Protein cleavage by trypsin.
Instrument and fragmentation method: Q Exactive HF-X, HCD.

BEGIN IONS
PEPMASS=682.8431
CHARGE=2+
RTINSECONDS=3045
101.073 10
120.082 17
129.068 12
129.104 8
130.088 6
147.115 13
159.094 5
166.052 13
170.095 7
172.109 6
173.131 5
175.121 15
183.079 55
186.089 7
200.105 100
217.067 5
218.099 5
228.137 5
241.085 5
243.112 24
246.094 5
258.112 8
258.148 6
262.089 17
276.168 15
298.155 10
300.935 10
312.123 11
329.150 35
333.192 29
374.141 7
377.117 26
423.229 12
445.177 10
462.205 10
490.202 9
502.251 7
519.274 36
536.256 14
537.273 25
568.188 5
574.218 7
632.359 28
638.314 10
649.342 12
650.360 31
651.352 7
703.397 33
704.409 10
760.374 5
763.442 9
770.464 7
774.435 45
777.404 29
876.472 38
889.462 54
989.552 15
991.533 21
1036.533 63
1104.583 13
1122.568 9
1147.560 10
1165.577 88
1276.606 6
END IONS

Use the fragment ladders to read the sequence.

The precursor at m/z 682.8431 with charge 2+ has a neutral mass of 1363.672 Da.

y ions, from the C-terminus, starting at water plus a proton (19.018):
y1 175.121: +156.103 = R
y2 276.168: +101.047 = T
y3 333.192: +57.024 = G
y4 519.274: +186.082 = W
y5 632.359: +113.085 = L/I
y6 703.397: +71.038 = A
y7 774.435: +71.038 = A
y8 889.462: +115.027 = D
y9 1036.533: +147.071 = F
y10 1165.577: +129.044 = E
Last y ion to MH+: 199.10 = a gap (could be A + Q, in either order)

Series: b; read from: N-terminus; start: a proton (1.007):
b2 200.105: +199.098 = a gap (could be A + Q, in either order)
b3 329.150: +129.045 = E

That gives (199.098 Da)EFDAALWGTR; these steps do not settle the rest. Read L as L or I.

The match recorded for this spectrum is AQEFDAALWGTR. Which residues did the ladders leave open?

AQ accounts for the 199.098 gap (calc. 199.096).
Peptide mass: 1363.652 Da (calculated).

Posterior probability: 99%
Fragment assignments:
| m/z | ion |
|---|---|
| 101.073 | immonium Q |
| 120.082 | immonium F |
| 159.094 | immonium W |
| 172.109 | a2 |
| 175.121 | y1 |
| 183.079 | b2-NH3 |
| 200.105 | b2 |
| 258.112 | internal-QE |
| 276.168 | y2 |
| 312.123 | b3-NH3 |
| 329.150 | b3 |
| 333.192 | y3 |
| 502.251 | y4-NH3 |
| 519.274 | y4 |
| 574.218 | b5-NH3 |
| 632.359 | y5 |
| 638.314 | y11-H2O 2+ |
| 703.397 | y6 |
| 774.435 | y7 |
| 889.462 | y8 |
| 1036.533 | y9 |
| 1147.560 | y10-H2O |
| 1165.577 | y10 |
| 1276.606 | y11-NH3 |